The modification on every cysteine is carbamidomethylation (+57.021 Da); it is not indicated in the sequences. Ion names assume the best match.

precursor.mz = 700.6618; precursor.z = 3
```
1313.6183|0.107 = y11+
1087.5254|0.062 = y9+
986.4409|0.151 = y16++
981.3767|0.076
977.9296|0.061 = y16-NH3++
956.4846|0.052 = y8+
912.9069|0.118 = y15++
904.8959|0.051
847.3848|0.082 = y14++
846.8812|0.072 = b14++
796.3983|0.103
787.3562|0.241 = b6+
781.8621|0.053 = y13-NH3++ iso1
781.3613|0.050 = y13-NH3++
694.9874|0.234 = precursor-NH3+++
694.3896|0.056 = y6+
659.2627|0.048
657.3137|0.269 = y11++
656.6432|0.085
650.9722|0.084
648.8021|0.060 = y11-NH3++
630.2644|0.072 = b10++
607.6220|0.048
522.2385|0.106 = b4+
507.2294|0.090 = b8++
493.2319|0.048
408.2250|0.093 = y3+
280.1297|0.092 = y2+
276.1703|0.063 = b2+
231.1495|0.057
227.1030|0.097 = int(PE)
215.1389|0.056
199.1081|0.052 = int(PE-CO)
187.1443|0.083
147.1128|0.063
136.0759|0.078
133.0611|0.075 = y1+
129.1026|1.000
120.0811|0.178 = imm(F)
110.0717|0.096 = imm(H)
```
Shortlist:
1. KFMDQHPEMDFSKAKFN [99%]
Formula: C94H138N24O27S2 | Calculated mass: 2098.9605 Da | Precursor mass error: +1.5 ppm | Bond coverage: 12 of 16 | Organism: Homo sapiens

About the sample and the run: The sample originates from Homo sapiens. The sample: strain: K562; material: cytoplasmic fraction; extract: total protein; method: nanoLC-MS/MS Q Exactive Plus, data-dependent; fraction: unfractionated. Fragmentation was done with HCD.